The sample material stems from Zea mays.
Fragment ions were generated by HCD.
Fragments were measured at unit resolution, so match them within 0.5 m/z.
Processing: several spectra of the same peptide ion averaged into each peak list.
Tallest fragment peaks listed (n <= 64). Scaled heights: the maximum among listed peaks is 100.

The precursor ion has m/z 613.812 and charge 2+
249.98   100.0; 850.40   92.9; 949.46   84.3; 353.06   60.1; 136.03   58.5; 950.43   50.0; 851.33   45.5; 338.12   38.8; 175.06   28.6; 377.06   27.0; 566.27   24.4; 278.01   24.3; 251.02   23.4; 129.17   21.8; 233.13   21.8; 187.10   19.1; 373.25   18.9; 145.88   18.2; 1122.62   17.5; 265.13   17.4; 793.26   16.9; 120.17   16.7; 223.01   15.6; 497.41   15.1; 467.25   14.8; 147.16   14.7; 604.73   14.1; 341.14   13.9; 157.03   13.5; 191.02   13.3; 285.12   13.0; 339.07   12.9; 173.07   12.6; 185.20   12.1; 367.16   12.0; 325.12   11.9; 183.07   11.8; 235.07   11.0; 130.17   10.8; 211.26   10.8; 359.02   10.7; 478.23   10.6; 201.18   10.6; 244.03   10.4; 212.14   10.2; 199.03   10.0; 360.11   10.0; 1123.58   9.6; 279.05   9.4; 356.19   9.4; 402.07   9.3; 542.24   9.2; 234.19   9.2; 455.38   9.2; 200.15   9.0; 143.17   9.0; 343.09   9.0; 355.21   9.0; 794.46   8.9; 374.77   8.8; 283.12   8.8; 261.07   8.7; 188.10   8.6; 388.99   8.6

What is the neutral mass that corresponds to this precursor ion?
Subtract 1.00728 from the m/z and multiply the result by 2: 1225.609 Da.

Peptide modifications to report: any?
The answer is no.

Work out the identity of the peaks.
175.06 -> y1, 338.12 -> y2, 467.25 -> y3, 566.27 -> y4, 793.26 -> y6, 850.40 -> y7, 949.46 -> y8, 278.01 -> b2, 377.06 -> b3, 157.03 -> y1-18, 261.07 -> b2-17, 359.02 -> b3-18, 249.98 -> a2, 604.73 -> precursor-18^2+, 136.03 -> imm Y, 794.46 -> y6 iso1, 851.33 -> y7 iso1, 950.43 -> y8 iso1

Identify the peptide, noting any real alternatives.
NYVGNIVEYR [very strong]

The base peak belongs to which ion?
m/z 249.98 is due to a2, that is, the first 2 residues (NY), charge 1+, minus CO.

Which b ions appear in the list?
b2 and b3.